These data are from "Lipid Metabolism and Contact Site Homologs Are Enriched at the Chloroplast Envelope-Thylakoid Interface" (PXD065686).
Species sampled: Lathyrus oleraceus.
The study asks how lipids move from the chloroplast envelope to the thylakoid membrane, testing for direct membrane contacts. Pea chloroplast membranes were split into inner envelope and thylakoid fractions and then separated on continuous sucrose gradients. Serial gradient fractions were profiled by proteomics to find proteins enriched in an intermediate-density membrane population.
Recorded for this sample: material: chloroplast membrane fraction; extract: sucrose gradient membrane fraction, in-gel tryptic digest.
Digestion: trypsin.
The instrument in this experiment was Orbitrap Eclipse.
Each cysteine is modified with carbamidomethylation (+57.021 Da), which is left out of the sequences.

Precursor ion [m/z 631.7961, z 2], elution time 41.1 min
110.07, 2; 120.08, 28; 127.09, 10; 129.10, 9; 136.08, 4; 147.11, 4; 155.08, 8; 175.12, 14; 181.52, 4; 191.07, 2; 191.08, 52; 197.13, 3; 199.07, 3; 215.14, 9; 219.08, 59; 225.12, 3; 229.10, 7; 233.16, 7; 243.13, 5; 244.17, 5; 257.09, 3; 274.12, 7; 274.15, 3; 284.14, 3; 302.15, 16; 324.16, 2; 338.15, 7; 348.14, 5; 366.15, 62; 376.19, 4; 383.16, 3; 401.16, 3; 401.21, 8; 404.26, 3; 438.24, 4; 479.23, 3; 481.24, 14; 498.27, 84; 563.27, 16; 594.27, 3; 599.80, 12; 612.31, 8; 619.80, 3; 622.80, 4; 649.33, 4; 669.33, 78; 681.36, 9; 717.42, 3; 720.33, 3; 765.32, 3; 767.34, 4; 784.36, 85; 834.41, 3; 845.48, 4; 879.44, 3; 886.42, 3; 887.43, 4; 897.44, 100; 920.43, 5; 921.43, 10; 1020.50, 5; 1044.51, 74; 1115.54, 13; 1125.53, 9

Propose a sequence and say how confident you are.
  M[Oxidation]AFLDGNPPER	confident

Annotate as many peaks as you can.
897.44: y8, 784.36: y7, 498.27: y4, 669.33: y6, 1044.51: y9, 366.15: b3, 219.08: b2, 191.08: a2, 120.08: imm(F), 302.15: b3-CH4SO, 175.12: y1, 481.24: y4-NH3, 1115.54: y10, 599.80: prec-CH4SO 2+, 401.21: y3, 612.31: y5, 155.08: b2-CH4SO, 338.15: a3, 348.14: b3-H2O, 767.34: y7-NH3, 376.19: internal-FLD, 479.23: b4, 765.32: b7, 879.44: y8-H2O, 324.16: internal-PPE

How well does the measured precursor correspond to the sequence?
Error +1.2 ppm vs. calculated m/z 631.7953.

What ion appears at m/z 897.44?
m/z 897.44 = y8; the last 8 residues (LDGNPPER), charge 1+.

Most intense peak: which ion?
The ion y8 gives the peak at m/z 897.44; it corresponds to the last 8 residues (LDGNPPER), charge 1+.

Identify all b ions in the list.
b2, b3, b4 and b7.